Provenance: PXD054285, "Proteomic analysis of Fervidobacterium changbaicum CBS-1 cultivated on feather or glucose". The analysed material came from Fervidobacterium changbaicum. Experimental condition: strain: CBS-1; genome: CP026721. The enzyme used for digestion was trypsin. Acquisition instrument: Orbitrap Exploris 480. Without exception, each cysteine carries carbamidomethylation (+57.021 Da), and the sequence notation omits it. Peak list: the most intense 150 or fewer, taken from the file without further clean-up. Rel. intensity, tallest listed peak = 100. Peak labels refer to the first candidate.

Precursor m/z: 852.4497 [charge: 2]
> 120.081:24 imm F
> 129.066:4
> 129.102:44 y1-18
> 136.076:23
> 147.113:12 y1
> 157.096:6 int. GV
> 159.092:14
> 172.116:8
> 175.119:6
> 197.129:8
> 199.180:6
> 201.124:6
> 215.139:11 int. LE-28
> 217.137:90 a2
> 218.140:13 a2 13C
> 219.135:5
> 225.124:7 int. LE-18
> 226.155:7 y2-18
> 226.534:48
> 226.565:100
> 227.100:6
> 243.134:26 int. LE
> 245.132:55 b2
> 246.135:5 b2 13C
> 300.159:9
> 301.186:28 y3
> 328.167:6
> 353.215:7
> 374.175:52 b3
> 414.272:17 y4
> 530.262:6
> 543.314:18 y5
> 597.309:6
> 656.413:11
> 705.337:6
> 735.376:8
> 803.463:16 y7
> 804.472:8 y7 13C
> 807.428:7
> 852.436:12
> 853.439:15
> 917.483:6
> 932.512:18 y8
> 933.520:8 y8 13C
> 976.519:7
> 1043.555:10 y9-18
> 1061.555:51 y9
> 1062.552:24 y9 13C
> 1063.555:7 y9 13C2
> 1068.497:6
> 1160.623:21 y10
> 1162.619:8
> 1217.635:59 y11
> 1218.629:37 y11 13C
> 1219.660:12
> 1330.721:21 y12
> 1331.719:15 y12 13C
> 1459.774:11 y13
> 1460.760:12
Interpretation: MLELGVEEFIELGPK
Confidence in the match: very strong
Chemical formula: C78H126N16O24S; Precursor mass error: -0.2 ppm; Share of listed intensity explained: 65%; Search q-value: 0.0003; Order taken from the database: M1-L2, F9-I10, G13-P14